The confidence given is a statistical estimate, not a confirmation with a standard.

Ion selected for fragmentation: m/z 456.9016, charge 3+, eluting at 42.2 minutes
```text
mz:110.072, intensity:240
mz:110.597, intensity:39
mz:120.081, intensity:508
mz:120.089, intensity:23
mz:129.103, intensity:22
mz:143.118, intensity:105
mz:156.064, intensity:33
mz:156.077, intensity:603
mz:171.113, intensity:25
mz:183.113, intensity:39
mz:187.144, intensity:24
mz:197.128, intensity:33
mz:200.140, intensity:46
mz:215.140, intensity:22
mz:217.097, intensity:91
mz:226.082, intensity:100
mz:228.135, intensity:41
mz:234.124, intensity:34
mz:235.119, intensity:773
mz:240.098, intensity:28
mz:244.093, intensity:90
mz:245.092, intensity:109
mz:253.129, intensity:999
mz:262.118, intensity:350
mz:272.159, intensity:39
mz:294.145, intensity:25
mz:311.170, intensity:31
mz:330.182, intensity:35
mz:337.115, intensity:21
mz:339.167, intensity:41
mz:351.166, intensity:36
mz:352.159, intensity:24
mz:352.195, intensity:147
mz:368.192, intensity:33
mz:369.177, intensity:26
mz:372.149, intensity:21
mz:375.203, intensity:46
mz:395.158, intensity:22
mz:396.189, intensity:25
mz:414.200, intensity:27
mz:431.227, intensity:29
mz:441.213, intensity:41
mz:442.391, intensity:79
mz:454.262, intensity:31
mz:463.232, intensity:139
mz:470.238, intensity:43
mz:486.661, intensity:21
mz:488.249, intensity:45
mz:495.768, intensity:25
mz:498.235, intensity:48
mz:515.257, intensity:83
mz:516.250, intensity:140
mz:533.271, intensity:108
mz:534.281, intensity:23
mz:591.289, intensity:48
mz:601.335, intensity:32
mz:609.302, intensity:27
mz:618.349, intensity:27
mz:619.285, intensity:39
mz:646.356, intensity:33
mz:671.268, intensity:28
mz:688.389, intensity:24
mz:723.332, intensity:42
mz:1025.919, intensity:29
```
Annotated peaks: 110.07 [immonium H], 120.08 [immonium F], 143.12 [int. GL-CO], 156.08 [y1], 171.11 [int. GL], 187.14 [int. LT-CO], 197.13 [int. VP], 200.14 [int. NL-CO], 215.14 [int. LT], 226.08 [int. NE-H2O], 228.14 [int. NL], 234.12 [a2], 235.12 [y2-H2O], 244.09 [int. NE], 245.09 [b2-NH3], 253.13 [y2], 262.12 [b2], 272.16 [int. LTG], 352.20 [y3], 372.15 [int. NEQ], 375.20 [b3], 414.20 [int. GLNE], 463.23 [y4-NH3], 515.26 [b5-H2O], 516.25 [b5-NH3], 533.27 [b5], 591.29 [y5-H2O], 609.30 [y5], 646.36 [b6]
Match: FNLTGLNEQVPH, probability 0.99
Formula: C61H93N17O19
Mass error: -0.3 ppm
Bond coverage: 8 of 11
Organism: Homo sapiens

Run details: Species: Homo sapiens. Fragmentation technique: HCD.